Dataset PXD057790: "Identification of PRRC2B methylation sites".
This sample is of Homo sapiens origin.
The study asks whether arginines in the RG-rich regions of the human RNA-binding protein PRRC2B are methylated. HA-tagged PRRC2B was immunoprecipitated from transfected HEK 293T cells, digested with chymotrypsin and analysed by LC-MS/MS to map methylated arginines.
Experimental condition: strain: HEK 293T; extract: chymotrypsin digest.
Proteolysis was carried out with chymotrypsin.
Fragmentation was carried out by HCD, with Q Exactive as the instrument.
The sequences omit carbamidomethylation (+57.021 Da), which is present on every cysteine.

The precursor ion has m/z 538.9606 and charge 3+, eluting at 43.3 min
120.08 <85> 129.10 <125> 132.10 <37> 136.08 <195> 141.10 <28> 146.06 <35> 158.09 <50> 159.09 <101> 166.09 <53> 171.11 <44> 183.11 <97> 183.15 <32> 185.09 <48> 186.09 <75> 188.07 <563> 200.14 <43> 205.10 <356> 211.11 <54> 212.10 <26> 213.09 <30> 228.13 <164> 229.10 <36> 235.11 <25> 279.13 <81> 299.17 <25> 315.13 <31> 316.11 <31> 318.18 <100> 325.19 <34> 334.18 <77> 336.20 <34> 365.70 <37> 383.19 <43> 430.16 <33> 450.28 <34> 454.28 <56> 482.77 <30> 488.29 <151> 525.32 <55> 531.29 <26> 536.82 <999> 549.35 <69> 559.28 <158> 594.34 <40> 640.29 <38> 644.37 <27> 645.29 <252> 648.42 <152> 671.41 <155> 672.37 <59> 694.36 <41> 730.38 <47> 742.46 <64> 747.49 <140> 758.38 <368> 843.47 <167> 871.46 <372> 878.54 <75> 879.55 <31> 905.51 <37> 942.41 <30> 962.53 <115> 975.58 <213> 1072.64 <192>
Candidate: INAEDPPMVVVRKF
Match confidence: 99%
Modifications: none
Formula: C73H119N19O20S
Precursor mass error: +0.0 ppm
Matched intensity: 37%
Precursor neutral mass: 1613.860 Da
Assigned peaks: y9²⁺ = 536.82 | y8 = 975.58 | y9 = 1072.64 | b2 = 228.13 | y5 = 648.42 | y8²⁺ = 488.29 | y6 = 747.49 | F immonium = 120.08 | y7 = 878.54 | y4 = 549.35 | b2-NH3 = 211.11 | y1 = 166.09 | a2 = 200.14 | y10²⁺ = 594.34 | b6 = 640.29 | y3 = 450.28 | internal NAED = 430.16 | internal AED = 316.11 | internal NAE = 315.13 | b3 = 299.17